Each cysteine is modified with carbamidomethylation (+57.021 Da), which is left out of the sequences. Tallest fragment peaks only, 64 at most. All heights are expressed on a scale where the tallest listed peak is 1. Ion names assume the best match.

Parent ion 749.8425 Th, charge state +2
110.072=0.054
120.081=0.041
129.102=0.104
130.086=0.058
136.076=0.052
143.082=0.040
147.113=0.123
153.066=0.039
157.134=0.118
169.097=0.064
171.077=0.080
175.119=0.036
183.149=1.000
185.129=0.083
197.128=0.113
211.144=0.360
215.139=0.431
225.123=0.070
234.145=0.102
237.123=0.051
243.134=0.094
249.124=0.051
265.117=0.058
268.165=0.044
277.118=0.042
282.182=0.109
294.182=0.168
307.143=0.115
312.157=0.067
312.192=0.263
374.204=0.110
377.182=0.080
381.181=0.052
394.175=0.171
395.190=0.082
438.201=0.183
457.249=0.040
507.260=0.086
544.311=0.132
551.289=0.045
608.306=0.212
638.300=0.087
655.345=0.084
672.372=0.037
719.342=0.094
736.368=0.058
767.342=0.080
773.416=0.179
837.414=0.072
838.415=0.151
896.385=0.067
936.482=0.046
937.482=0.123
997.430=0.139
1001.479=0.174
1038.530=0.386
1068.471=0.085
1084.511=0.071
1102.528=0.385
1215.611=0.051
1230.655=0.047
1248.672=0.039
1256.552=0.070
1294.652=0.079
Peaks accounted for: 147.11 = y1; 307.14 = y2; 394.18 = y3; 507.26 = y4; 638.30 = y5; 767.34 = y6; 896.39 = y7; 997.43 = y8; 1068.47 = y9; 1256.55 = y11; 243.13 = b2; 129.10 = y1-H2O; 130.09 = y1-NH3; 225.12 = b2-H2O; 312.16 = b3-H2O; 215.14 = a2
Best candidate: ELSTATEEMLSCK
Est. probability: 99%
Modified residues: only the fixed ones
Molecular formula: C60H103N15O25S2
Monoisotopic mass: 1497.6691 Da
Cleavages seen: 10 of 12
Order not fixed by the main ion series: E1-L2, S3-T4

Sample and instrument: Organisms in this study: Spodoptera frugiperda and Trichoplusia ni. Experimental condition: strain: Sf21; material: cells; extract: tryptic peptides, high pH reversed-phase prefractionated; method: MaxQuant Andromeda peak list, HCD FTMS. Proteins were proteolysed with trypsin. The peak lists were processed by MaxQuant, which moves fragments of known charge to their 1+ m/z.